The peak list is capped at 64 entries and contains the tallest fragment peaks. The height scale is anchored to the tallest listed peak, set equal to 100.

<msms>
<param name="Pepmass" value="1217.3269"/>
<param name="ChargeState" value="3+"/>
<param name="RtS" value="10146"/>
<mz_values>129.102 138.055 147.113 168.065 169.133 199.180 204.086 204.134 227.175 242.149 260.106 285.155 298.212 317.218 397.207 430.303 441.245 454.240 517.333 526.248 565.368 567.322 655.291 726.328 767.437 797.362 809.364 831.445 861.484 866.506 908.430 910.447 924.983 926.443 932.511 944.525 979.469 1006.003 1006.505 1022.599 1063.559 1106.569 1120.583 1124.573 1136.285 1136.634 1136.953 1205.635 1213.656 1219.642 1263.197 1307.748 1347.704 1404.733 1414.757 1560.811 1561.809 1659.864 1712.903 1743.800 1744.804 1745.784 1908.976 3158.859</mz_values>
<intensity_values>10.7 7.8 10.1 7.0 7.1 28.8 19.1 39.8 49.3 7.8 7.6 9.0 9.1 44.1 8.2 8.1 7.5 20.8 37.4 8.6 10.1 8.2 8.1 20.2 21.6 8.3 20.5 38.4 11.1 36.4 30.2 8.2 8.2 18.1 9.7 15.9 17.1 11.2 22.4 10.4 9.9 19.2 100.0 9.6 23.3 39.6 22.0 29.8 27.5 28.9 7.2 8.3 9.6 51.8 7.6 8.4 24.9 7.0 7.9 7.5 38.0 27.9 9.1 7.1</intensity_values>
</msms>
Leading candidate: LIAPVAEEEATVPNNKITVVGVGQVGMAC(+57.02)AISILGK as its M+1 isotope - 90%
Mods: carbamidomethylation on C29; Molecular formula: C160H274N42O50S2; Monoisotopic mass: 3647.9630 Da; Backbone bonds with an ion: 19 of 35; Stretches of unproven order: P4-A6, E7-T11, P13-V19, G21-V22, C29-I31
Peak identities: y1 at 147.113, y2 at 204.134, y3 at 317.218, y4 at 430.303, y5 at 517.333, y8 at 861.484, y9 at 932.511, y10 at 1063.559, y11 at 1120.583, y12 at 1219.642, y13 at 1347.704, y14 at 1404.733, y16 at 1560.811, y17 at 1659.864, y24++ at 1213.656, y25++ at 1263.197, b2 at 227.175, b3 at 298.212, b6 at 565.368, b11 at 1124.573, y1-H2O at 129.102, b11-H2O at 1106.569, b12-H2O at 1205.635, a2 at 199.180, internal GMA at 260.106, internal VGQ at 285.155, internal PVAE at 397.207, internal PNNK at 454.240, internal PVAEE at 526.248, internal PNNKI at 567.322, internal PVAEEE at 655.291, y16 13C at 1561.809

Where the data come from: Sample: Homo sapiens. Sample details: method: strong cation exchange fractionation; extract: strong cation exchange peptide fraction; fraction: SCX fraction X. Digestion of the proteins employed trypsin. Fragmentation was done with HCD.